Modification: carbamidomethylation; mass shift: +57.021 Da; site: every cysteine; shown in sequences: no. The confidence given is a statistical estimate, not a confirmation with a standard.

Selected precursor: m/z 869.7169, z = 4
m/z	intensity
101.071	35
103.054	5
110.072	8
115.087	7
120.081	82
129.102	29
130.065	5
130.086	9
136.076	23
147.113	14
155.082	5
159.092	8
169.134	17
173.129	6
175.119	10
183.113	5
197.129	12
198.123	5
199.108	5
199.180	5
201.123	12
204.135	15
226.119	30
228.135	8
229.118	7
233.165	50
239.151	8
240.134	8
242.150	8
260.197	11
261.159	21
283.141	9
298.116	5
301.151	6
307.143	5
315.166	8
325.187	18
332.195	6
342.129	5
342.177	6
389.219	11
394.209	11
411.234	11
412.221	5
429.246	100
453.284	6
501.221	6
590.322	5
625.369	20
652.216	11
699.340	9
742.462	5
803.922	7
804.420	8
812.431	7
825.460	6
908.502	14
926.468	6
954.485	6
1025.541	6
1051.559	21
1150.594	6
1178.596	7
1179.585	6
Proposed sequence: FLQPVQKIDMNLTDLLGELQRDPWPVPQGK (90%)
Calculated mass: 3474.8333 Da
Mass error: +1.5 ppm
Source protein: Protein transport protein Sec23A (SEC23A, Q15436)
Residues the ladder does not order: F1-L2, P4-L16, G17-Q20, R21-D22, P23-W24, P25-V26
Fragment annotation:
147.113  y1
204.135  y2
332.195  y3
429.246  y4
625.369  y6
908.502  y8
590.322  y10^2+
803.922  y14^2+
261.159  b2
389.219  b3
129.102  y1-H2O
130.086  y1-NH3
315.166  y3-NH3
411.234  y4-H2O
412.221  y4-NH3
233.165  a2
169.134  PV-CO internal
197.129  PV internal
198.123  QP-CO internal
201.123  ID-CO internal
226.119  QP internal
228.135  VQ internal
229.118  ID internal
242.150  LQ internal
283.141  PQG internal
325.187  QPV internal
453.284  PVQK internal
101.071  imm. Q
120.081  imm. F
159.092  imm. W
804.420  y14^2+ M+1

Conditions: Taxonomy: Homo sapiens. Experimental condition: material: primary fibroblasts; treatment: untreated control; extract: cytoplasmic fraction; method: LC-MS/MS data-dependent, Q Exactive, label-free. The protease used was trypsin. Fragmentation by HCD.